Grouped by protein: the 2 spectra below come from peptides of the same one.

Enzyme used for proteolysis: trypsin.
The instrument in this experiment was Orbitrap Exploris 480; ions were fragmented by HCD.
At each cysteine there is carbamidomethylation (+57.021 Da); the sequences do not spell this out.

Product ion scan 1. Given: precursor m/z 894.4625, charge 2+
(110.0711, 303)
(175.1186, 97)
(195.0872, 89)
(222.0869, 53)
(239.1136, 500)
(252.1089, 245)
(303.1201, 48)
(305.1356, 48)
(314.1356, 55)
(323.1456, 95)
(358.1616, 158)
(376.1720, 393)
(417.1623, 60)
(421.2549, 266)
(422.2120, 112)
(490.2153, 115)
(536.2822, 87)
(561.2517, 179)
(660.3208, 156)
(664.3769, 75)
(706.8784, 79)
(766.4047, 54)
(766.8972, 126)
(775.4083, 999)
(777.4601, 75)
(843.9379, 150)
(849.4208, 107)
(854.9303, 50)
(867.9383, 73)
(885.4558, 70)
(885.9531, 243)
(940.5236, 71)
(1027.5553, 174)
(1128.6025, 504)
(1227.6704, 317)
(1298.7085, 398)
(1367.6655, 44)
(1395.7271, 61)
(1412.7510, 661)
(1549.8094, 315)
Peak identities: y1 +R at 175.1186; y3 +VF at 421.2549; y4 +D at 536.2822; y5 +K at 664.3769; y6 +L at 777.4601; y7 +Y at 940.5236; y8 +S at 1027.5553; y9 +T at 1128.6025; y10 +V at 1227.6704; y11 +A at 1298.7085; y12 +N at 1412.7510; y12(2+) at 706.8784; y13 +H at 1549.8094; y13(2+) at 775.4083; y14(2+) +H at 843.9379; b2 +TH at 239.1136; b3 +H at 376.1720; b4 +N at 490.2153; b5 +A at 561.2517; b6 +V at 660.3208; b12 at 1367.6655; y12-17 at 1395.7271; y13-18(2+) at 766.4047; y13-17(2+) at 766.8972; b3-18 at 358.1616; precursor-18(2+) at 885.4558; precursor-17(2+) at 885.9531; internal-HN at 252.1089; internal-HNA at 323.1456; internal-HNAV at 422.2120; imm H at 110.0711
Top hit: THHNAVTSYLKDVFR
How sure: 0.99

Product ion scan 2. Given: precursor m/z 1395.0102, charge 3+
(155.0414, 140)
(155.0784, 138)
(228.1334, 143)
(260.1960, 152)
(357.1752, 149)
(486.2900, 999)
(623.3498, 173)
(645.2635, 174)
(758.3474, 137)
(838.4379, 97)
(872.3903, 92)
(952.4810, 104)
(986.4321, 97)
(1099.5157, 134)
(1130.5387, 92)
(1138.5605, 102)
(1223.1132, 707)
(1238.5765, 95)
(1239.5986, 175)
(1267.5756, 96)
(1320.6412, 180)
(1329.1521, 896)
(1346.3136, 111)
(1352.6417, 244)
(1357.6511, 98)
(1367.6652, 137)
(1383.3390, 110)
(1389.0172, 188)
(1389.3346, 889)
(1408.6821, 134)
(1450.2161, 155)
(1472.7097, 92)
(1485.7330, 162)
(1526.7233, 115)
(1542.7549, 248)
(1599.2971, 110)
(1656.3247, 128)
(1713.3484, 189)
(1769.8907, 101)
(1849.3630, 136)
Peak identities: y2 +LK at 260.1960; y4 +PE at 486.2900; y5 +H at 623.3498; y7 +SQ at 838.4379; y8 +N at 952.4810; y9 +W at 1138.5605; y10 +T at 1239.5986; y11 +Q at 1367.6652; y21(2+) at 1223.1132; y23(2+) +PD at 1329.1521; y25(2+) +LE at 1450.2161; y26(2+) +A at 1485.7330; y27(2+) +N at 1542.7549; y28(2+) +L at 1599.2971; y29(2+) +N at 1656.3247; y30(2+) +N at 1713.3484; y31(2+) +L at 1769.8907; b2 +LN at 228.1334; b3 +E at 357.1752; b5 +CQ at 645.2635; b6 +L at 758.3474; b7 +N at 872.3903; b8 +N at 986.4321; b9 +L at 1099.5157; b13 at 1526.7233; b19(2+) at 1130.5387; b21(2+) +SE at 1238.5765; b25(2+) at 1408.6821; b26(2+) +Q at 1472.7097; b32(2+) at 1849.3630; y23-17(2+) at 1320.6412; b11-17 at 1267.5756; precursor-18(3+) at 1389.0172; precursor-17(3+) at 1389.3346
Top hit: LNECQLNNLNALEPDHRVESEGGLIQTWNSQHPELK
How sure: 0.99

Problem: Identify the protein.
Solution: Glycinin G4 (GY4, P02858, Glycine max).

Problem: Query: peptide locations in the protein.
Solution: LNECQLNNLNALEPDHRVESEGGLIQTWNSQHPELK (29-64), THHNAVTSYLKDVFR (504-518).

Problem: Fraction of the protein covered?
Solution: The peptides include 51 of the 563 residues of the protein (9%).